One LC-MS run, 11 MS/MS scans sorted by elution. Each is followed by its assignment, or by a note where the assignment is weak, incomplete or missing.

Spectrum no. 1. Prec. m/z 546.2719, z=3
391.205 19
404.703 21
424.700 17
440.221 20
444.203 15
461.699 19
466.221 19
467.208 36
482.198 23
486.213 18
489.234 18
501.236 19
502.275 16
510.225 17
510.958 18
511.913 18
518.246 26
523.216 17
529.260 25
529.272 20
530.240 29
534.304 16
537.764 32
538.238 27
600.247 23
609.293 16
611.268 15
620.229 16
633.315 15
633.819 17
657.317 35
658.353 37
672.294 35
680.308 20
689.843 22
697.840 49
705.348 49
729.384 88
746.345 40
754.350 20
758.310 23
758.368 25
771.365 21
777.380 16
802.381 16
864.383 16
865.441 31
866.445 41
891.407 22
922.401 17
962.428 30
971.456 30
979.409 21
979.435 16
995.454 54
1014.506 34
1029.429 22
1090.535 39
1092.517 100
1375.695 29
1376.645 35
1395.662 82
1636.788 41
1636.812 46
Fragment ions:
mz,ion
633.315,y12(2+)
633.819,y12(2+)+i
658.353,y6
672.294,b6
697.840,y13(2+)
729.384,y7
771.365,b7
866.445,y8
962.428,b9-NH3
1636.812,parent
Call: NKQ(+0.98)NADVHAVSNNPK
Confidence: likely
Other possibilities: NKQN(+0.98)ADVHAVSNNPK - unlikely; N(+0.98)KQNADVHAVSNNPK - unlikely
Same sequence; the site is what is uncertain.
Neutral mass: 1635.794 Da

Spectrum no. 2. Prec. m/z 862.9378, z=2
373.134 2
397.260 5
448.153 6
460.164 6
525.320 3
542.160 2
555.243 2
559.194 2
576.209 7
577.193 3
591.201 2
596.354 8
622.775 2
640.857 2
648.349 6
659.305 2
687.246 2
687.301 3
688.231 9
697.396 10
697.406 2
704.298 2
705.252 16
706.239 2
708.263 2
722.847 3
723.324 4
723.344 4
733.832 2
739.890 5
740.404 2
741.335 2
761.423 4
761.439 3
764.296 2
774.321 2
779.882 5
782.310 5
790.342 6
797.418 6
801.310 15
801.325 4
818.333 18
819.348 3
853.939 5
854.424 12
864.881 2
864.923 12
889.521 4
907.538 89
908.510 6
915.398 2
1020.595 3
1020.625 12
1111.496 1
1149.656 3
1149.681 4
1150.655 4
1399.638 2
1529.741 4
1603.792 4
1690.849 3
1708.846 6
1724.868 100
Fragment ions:
mz,ion
373.134,internal DQQ(+0.98)
397.260,y3
448.153,b4
525.320,y4
576.209,b5
596.354,y5
648.349,internal PLTAQH
687.246,b6-H2O
688.231,b6-NH3
697.396,y6
705.252,b6
740.404,y13(2+)
790.342,a7
797.418,y14(2+)
801.310,b7-NH3
818.333,b7
853.939,parent-H2O(2+)
854.424,parent-NH3(2+)
889.521,y8-H2O
907.538,y8
915.398,b8
1020.625,y9
1111.496,b10-H2O
1149.656,y10
1724.868,parent
Call: MNSDQQ(+0.98)IPLTAQHLK
Confidence: likely
Other possibilities: MNSDQ(+0.98)QIPLTAQHLK - unlikely
Same sequence; the site is what is uncertain.
Neutral mass: 1723.861 Da

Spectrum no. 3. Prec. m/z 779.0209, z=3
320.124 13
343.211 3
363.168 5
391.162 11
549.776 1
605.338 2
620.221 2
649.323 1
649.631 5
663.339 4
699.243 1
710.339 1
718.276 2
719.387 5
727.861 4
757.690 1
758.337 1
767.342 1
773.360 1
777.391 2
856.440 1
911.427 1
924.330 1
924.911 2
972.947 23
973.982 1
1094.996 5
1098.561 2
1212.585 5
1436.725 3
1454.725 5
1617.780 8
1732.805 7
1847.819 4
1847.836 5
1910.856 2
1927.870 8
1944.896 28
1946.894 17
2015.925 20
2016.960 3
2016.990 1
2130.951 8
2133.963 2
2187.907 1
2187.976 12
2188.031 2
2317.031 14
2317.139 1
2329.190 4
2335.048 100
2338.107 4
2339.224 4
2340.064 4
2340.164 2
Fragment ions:
mz,ion
320.124,b3
343.211,y3
363.168,a4
391.162,b4
549.776,y9(2+)
605.338,y5
620.221,internal PDDYE
663.339,y11(2+)
718.276,b7
719.387,y6
727.861,y12(2+)
856.440,y7
972.947,y16(2+)
1098.561,y9
1212.585,y10
1436.725,y12-H2O
1454.725,y12
1617.780,y13
1732.805,y14
1847.836,y15
1927.870,y16-NH3
1944.896,y16
2015.925,y17
2130.951,y18
2187.976,y19
2335.048,parent
Call: FGDAPDDYELNNQHNYVPAR
Confidence: confident
Mods: none
Chemical formula: C102H143N29O35
Share of listed intensity explained: 76%
Source protein: GEVED domain-containing protein (D1632_15945, A0A3M7LAN5)
Residues: 1450-1469
Organism: Chryseobacterium nematophagum
Neutral mass: 2334.041 Da
Order taken from the database: N12-Q13, Y16-V17, P18-R20

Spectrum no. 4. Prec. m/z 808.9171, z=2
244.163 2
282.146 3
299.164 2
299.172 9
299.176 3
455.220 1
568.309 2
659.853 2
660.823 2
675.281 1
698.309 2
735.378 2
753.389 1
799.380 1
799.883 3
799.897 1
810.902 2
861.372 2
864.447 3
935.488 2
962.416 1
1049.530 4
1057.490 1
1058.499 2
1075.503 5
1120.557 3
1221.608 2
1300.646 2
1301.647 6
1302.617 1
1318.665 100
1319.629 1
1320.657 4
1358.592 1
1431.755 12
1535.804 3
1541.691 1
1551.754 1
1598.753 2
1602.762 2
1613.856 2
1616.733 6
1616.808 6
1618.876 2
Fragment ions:
mz,ion
244.163,y2
282.146,b3-NH3
299.172,b3
568.309,b6
735.378,b8-H2O
753.389,b8
864.447,y8
935.488,y9
1049.530,y10
1120.557,y11
1221.608,y12
1300.646,y13-H2O
1301.647,y13-NH3
1318.665,y13
1431.755,y14
Call: NAIPTANAGADYTIPK
Confidence: confident
Mods: none
Chemical formula: C71H113N19O24
Share of listed intensity explained: 71%
Neutral mass: 1615.820 Da
Order taken from the database: N1-A2, G9-I14, P15-K16

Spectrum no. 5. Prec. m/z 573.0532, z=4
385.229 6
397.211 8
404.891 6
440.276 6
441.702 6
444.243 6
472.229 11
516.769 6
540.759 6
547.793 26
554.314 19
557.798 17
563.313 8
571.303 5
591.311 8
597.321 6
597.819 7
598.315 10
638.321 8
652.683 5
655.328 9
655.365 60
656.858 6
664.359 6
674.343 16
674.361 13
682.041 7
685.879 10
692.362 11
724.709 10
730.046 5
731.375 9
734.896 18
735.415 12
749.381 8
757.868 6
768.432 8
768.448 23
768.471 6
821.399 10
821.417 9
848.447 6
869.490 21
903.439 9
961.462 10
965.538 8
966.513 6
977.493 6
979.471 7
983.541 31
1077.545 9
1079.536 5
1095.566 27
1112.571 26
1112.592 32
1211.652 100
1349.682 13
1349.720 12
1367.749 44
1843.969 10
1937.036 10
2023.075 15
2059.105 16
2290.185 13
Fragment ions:
mz,ion
440.276,y3
444.243,internal SKLD
547.793,y9-H2O(2+)
554.314,y4
597.321,y10-H2O(2+)
597.819,y10-NH3(2+)
655.365,y5
674.343,b6
730.046,y19(3+)
734.896,y13(2+)
768.448,y6
821.399,b7
869.490,y7
961.462,b9-H2O
965.538,y8-H2O
966.513,y8-NH3
979.471,b9
983.541,y8
1095.566,y9-NH3
1112.571,y9
1211.652,y10
1349.720,y12-H2O
1367.749,y12
1843.969,y16
2059.105,y18
Call: TESKLDFTGVVQ(+0.98)NTITNHKR
Confidence: probable
Mods: deamidation on Q12
Chemical formula: C98H161N29O34
Share of listed intensity explained: 59%
Source protein: RHS repeat-associated core domain-containing protein (D1632_15395, A0A3M7L9P9)
Residues: 456-475
Organism: Chryseobacterium nematophagum
Neutral mass: 2288.184 Da
Order taken from the database: S3-K4, L5-D6, H18-R20

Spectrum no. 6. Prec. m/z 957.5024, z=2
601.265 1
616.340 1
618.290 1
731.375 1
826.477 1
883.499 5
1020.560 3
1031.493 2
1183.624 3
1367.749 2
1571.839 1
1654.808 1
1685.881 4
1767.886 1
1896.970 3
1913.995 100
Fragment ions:
mz,ion
601.265,b6-NH3
616.340,y5
618.290,b6
731.375,b7
826.477,y7
883.499,y8
1020.560,y9
1031.493,b9
1183.624,y10
1367.749,y12
1571.839,y14
1654.808,b15
1685.881,y15
1767.886,b16
1913.995,parent
Call: IDNGFAIYHGPINQNLK
Confidence: confident
Mods: none
Chemical formula: C87H132N24O25
Share of listed intensity explained: 97%
Source protein: 1-phosphatidylinositol phosphodiesterase (D1632_04085, A0A3M7LGE2)
Residues: 111-127
Organism: Chryseobacterium nematophagum
Neutral mass: 1912.990 Da
Order taken from the database: I1-D2, G4-F5, P11-I12, N13-N15

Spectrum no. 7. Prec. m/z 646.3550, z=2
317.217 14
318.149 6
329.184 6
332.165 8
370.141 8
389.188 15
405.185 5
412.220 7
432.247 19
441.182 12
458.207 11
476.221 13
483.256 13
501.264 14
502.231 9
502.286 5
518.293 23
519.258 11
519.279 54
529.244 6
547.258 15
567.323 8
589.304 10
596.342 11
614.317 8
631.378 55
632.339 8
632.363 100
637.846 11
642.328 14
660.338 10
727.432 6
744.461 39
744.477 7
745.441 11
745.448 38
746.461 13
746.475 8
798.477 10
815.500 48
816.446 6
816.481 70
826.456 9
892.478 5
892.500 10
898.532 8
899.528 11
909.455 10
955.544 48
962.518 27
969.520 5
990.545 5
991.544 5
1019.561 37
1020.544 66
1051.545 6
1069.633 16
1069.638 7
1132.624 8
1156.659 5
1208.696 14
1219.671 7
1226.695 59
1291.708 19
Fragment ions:
mz,ion
317.217,y3
318.149,internal LGM(+15.99)
329.184,b4
332.165,internal M(+15.99)AI
389.188,internal LGM(+15.99)A
405.185,internal SLGM(+15.99)
412.220,b5-CH4SO
432.247,y4
458.207,b5-H2O
476.221,b5
483.256,b6-CH4SO
501.264,y5-H2O
519.258,a6
519.279,y5
529.244,b6-H2O
547.258,b6
567.323,y11(2+)
596.342,b7-CH4SO
632.363,y6
637.846,parent-NH3(2+)
642.328,b7-H2O
660.338,b7
727.432,y7-H2O
745.448,y7
798.477,y8-H2O
816.481,y8
899.528,y9-CH4SO
1020.544,y10
1069.633,y11-CH4SO
1156.659,y12-CH4SO
Call: ASLGM(+15.99)AILSN(+0.98)GLK
Confidence: confident
Mods: oxidation on M5 and deamidation on N10
Chemical formula: C55H98N14O19S
Share of listed intensity explained: 52%
Source protein: Uncharacterized protein (D1632_05550, A0A3M7LFU7)
Residues: 42-54
Organism: Chryseobacterium nematophagum
Neutral mass: 1290.695 Da
Order taken from the database: A1-S2, G11-K13

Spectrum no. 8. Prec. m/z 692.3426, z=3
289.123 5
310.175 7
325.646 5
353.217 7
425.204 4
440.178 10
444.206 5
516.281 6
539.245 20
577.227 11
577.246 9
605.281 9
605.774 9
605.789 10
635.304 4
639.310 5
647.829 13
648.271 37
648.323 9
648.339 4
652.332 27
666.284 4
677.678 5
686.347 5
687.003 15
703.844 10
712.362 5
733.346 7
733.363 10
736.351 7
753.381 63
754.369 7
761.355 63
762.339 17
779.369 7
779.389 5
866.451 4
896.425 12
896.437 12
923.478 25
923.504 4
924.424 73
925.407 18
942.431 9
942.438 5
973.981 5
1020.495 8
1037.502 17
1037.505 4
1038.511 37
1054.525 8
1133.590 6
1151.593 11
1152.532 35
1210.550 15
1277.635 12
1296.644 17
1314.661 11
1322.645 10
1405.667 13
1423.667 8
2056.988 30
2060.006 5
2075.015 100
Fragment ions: no ion series assigned
Call: unidentified
Neutral mass: 2074.006 Da

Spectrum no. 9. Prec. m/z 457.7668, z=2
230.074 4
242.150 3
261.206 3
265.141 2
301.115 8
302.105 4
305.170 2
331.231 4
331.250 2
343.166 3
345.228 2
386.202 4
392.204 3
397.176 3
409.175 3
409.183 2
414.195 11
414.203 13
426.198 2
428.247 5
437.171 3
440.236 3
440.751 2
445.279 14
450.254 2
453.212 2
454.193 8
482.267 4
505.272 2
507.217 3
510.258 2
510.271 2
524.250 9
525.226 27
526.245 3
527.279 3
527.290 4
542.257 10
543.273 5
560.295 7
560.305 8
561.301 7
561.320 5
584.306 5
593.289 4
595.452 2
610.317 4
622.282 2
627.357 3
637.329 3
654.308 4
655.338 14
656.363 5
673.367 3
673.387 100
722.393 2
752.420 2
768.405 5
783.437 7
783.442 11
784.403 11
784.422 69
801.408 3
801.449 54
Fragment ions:
mz,ion
242.150,b2
301.115,internal DNA
331.231,y3
428.247,y4-NH3
445.279,y4
543.273,y5-NH3
560.305,y5
584.306,b5
637.329,b6-H2O
655.338,b6
656.363,y6-NH3
673.387,y6
783.437,y7-H2O
784.422,y7-NH3
801.449,y7
Call: IQLDNAIK
Confidence: confident
Mods: none
Chemical formula: C40H71N11O13
Share of listed intensity explained: 57%
Neutral mass: 913.519 Da
Order taken from the database: I7-K8

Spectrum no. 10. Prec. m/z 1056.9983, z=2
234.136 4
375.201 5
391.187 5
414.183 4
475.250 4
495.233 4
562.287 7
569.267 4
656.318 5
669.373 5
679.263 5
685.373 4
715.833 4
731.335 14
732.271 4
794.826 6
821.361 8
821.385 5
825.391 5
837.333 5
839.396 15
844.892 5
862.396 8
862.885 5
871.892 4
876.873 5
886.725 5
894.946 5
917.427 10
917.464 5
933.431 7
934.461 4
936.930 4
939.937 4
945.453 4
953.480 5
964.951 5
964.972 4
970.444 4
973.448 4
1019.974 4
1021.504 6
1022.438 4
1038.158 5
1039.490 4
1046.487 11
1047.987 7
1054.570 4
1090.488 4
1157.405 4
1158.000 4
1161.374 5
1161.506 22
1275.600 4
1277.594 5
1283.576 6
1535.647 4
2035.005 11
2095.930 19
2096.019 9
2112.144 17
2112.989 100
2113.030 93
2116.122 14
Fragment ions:
mz,ion
375.201,y3
731.335,y6
821.385,b7-H2O
839.396,b7
862.396,y15(2+)
934.461,b8-H2O
1046.487,y9
1047.987,parent-H2O(2+)
1161.506,y10
2112.989,parent
Call: ELFTSNFIN(+0.98)DVTNNQNNK
Confidence: probable
Mods: deamidation on N9
Chemical formula: C90H137N25O34
Share of listed intensity explained: 33%
Source protein: T9SS C-terminal target domain-containing protein (D1632_09960, A0A3M7LEH2)
Residues: 300-317
Organism: Chryseobacterium nematophagum
Neutral mass: 2111.982 Da
Order taken from the database: E1-F3, T4-F7, D10-T12, N13-Q15, N16-K18

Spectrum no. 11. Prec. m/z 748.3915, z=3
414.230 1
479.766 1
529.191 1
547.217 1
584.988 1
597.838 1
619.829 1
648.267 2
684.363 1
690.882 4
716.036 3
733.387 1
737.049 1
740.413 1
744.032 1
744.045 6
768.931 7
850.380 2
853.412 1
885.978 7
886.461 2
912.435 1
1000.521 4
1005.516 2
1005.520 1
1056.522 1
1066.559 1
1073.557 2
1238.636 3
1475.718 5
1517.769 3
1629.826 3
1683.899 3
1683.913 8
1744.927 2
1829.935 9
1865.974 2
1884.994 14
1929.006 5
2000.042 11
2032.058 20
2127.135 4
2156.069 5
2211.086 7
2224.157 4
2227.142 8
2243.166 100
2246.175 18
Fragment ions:
mz,ion
414.230,b4
619.829,y11(2+)
912.435,y8
1000.521,y18(2+)
1005.516,b18(2+)
1005.520,b9
1238.636,y11
1517.769,b14
1629.826,y14
1829.935,y16
1929.006,y17
2000.042,y18
2243.166,parent
Call: DKAVSIYLN(+0.98)PTKDAMTIFSK
Confidence: possible
Neutral mass: 2242.153 Da

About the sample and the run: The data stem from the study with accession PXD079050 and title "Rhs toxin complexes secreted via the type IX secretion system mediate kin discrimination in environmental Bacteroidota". The material is from Chryseobacterium nematophagum. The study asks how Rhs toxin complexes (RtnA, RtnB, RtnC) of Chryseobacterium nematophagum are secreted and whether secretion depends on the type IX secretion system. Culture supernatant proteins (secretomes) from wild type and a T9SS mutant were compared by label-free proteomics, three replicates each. Protease for the digest: trypsin. Acquisition was done on timsTOF HT.